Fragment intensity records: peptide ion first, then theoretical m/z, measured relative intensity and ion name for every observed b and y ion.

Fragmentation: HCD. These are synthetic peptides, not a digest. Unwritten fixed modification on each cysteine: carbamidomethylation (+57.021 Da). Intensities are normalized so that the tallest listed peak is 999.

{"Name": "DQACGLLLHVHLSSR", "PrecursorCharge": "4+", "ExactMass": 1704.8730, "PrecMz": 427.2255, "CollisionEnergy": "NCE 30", "mz": [175.119, 231.637, 244.093, 262.151, 279.156, 300.167, 315.130, 316.851, 349.183, 349.701, 354.545, 392.240, 411.247, 418.230, 462.267, 464.591, 474.772, 488.270, 531.314, 532.182, 587.856, 599.326, 616.367, 645.266, 696.382, 698.394, 835.453, 948.537], "int": [110, 40, 460, 50, 20, 140, 100, 40, 380, 120, 120, 60, 90, 999, 390, 230, 799, 20, 719, 50, 190, 979, 799, 20, 120, 669, 340, 100], "annotation": ["y1", "y4^2", "b2", "y2", "y7^3", "y5^2", "b3", "y8^3", "y3", "y6^2", "y9^3", "y10^3", "y11^3", "y7^2", "y4", "y12^3", "y8^2", "y13^3", "y9^2", "b5", "y10^2", "y5", "y11^2", "b6", "y12^2", "y6", "y7", "y8"]}

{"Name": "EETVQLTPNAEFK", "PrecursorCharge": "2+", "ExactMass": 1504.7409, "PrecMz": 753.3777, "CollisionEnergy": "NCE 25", "mz": [147.113, 259.092, 294.181, 353.182, 360.140, 423.224, 459.209, 494.261, 524.277, 573.811, 587.267, 608.304, 624.335, 700.351, 705.357, 801.399, 806.404, 919.488, 1012.495, 1047.547, 1146.615, 1212.574, 1247.663], "int": [50, 170, 100, 20, 300, 50, 120, 40, 100, 40, 100, 30, 40, 110, 939, 70, 999, 769, 20, 789, 160, 10, 100], "annotation": ["y1", "b2", "y2", "y6^2", "b3", "y3", "b4", "y4", "y9^2", "y10^2", "b5", "y5", "y11^2", "b6", "y6", "b7", "y7", "y8", "b9", "y9", "y10", "b11", "y11"]}

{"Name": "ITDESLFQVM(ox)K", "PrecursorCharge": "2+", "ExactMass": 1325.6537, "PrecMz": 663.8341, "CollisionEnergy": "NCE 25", "mz": [147.113, 215.139, 294.148, 330.166, 393.217, 459.209, 499.255, 521.275, 546.241, 556.768, 607.292, 659.325, 668.344, 781.428, 806.393, 868.460, 934.452, 997.502, 1033.520, 1112.529, 1180.555, 1213.577], "int": [130, 609, 240, 150, 210, 150, 10, 290, 120, 40, 150, 90, 629, 280, 50, 549, 40, 240, 40, 999, 40, 420], "annotation": ["y1", "b2", "y2", "b3", "y3", "b4", "y8^2", "y4", "b5", "y9^2", "y10^2", "b6", "y5", "y6", "b7", "y7", "b8", "y8", "b9", "y9", "b10", "y10"]}

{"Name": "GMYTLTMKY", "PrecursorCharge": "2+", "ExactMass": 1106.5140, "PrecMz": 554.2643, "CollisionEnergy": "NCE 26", "mz": [182.081, 189.069, 310.176, 352.133, 441.217, 453.180, 460.233, 525.754, 542.264, 566.264, 655.348, 667.312, 756.396, 798.352, 919.459, 926.447], "int": [539, 290, 340, 150, 140, 120, 280, 30, 360, 50, 450, 50, 669, 70, 999, 90], "annotation": ["y1", "b2", "y2", "b3", "y3", "b4", "y7^2", "y8^2", "y4", "b5", "y5", "b6", "y6", "b7", "y7", "b8"]}

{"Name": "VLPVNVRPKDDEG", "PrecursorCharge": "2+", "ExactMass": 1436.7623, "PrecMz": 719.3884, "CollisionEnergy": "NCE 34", "mz": [205.082, 213.160, 310.213, 515.252, 564.786, 613.312, 660.284, 669.854, 778.493, 816.385, 915.453, 1029.496, 1128.564, 1225.617], "int": [10, 120, 30, 50, 60, 999, 110, 90, 20, 80, 80, 390, 160, 559], "annotation": ["y2", "b2", "b3", "y9^2", "y10^2", "y11^2", "y6", "y12^2", "b7", "y7", "y8", "y9", "y10", "y11"]}

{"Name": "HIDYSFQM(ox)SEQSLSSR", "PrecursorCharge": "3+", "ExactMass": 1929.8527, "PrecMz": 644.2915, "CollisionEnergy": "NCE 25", "mz": [175.119, 251.150, 262.151, 349.183, 366.177, 382.174, 446.203, 447.220, 462.267, 519.721, 520.737, 529.241, 549.299, 563.237, 584.767, 616.273, 627.758, 658.301, 677.358, 735.304, 763.341, 806.400, 891.400, 893.432, 1038.435, 1040.468, 1254.510], "int": [40, 120, 150, 519, 40, 120, 290, 40, 280, 979, 190, 160, 719, 120, 140, 529, 30, 40, 999, 150, 490, 450, 679, 859, 200, 390, 100], "annotation": ["y1", "b2", "y2", "y3", "b3", "b6^2", "b7^2", "y8^2", "y4", "b8^2", "y9^2", "b4", "y5", "b9^2", "y10^2", "b5", "b10^2", "y11^2", "y6", "b12^2", "b6", "y7", "b7", "y8", "b8", "y9", "b10"]}

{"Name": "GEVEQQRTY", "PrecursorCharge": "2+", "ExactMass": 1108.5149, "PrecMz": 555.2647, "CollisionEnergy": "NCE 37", "mz": [182.081, 187.071, 283.129, 286.140, 415.182, 439.230, 567.289, 695.347, 824.390, 827.401, 923.458], "int": [100, 639, 80, 130, 40, 220, 370, 779, 999, 50, 440], "annotation": ["y1", "b2", "y2", "b3", "b4", "y3", "y4", "y5", "y6", "b7", "y7"]}

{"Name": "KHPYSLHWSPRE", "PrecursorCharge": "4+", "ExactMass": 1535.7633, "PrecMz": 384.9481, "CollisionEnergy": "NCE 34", "mz": [133.584, 148.060, 201.111, 266.161, 304.162, 337.666, 401.214, 406.196, 424.544, 432.230, 462.738, 470.230, 488.246, 506.254, 587.786, 613.309, 636.312, 674.326, 726.393, 811.385, 924.469, 1011.501, 1174.564], "int": [40, 60, 20, 100, 70, 10, 679, 739, 150, 60, 70, 50, 999, 220, 250, 30, 50, 949, 10, 170, 20, 30, 10], "annotation": ["b2^2", "y1", "y3^2", "b2", "y2", "y5^2", "y3", "y6^2", "y10^3", "b7^2", "y7^2", "y11^3", "y4", "y8^2", "y9^2", "b5", "y10^2", "y5", "b6", "y6", "y7", "y8", "y9"]}